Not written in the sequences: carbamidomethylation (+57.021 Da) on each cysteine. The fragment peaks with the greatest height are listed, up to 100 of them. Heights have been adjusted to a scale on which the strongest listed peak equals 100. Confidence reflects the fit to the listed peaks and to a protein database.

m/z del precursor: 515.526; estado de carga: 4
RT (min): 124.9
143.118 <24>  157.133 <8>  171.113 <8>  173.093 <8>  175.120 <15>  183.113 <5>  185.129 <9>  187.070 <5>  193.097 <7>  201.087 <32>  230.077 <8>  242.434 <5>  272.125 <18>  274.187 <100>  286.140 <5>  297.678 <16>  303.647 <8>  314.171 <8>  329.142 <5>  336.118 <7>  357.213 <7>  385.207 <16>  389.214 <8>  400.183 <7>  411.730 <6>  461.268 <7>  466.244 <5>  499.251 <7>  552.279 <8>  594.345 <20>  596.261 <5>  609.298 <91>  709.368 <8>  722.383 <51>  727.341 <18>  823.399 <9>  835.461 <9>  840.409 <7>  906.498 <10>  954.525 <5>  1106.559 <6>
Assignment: AVDNVNNIIAEALIGYDVR (prob. 99%)
Mods: none | Formula: C90H147N25O30 | Intensity explained: 80% | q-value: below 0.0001 | Order not shown by the fragments: A1-V2, I8-E11
Peaks accounted for:
- y1+, 175.120
- y2+, 274.187
- y3+, 389.214
- y4+, 552.279
- y5+, 609.298
- y6+, 722.383
- y7+, 835.461
- y8+, 906.498
- b2+, 171.113
- b3+, 286.140
- b4+, 400.183
- b5+, 499.251
- b7+, 727.341
- b6-NH3+, 596.261
- b8-NH3+, 823.399
- a2+, 143.118
- internal IA-CO, 157.133
- internal AE-CO, 173.093
- internal IA, 185.129
- internal AE, 201.087
- internal DN, 230.077
- internal AEA, 272.125
- internal IAE, 314.171
- internal GYD, 336.118
- internal IAEA, 385.207

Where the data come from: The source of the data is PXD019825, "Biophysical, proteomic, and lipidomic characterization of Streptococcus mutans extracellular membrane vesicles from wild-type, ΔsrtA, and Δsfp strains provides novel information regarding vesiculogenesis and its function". The sample material stems from Streptococcus mutans serotype C. Streptococcus mutans wild type and deletion mutants of sortase A and the 4'-phosphopantetheinyl transferase Sfp were compared. These runs are the proteomes of cytoplasmic membrane preparations from each strain. The design tests how the gene deletions change the membrane proteome. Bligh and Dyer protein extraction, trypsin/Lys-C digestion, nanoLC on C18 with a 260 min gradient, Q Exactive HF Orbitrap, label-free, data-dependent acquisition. Experimental condition: material: cytoplasmic membrane; medium: Terleckyj defined medium; genotype: srtA deletion. Proteins were cut into peptides with trypsin. Spectra were acquired on Q Exactive HF.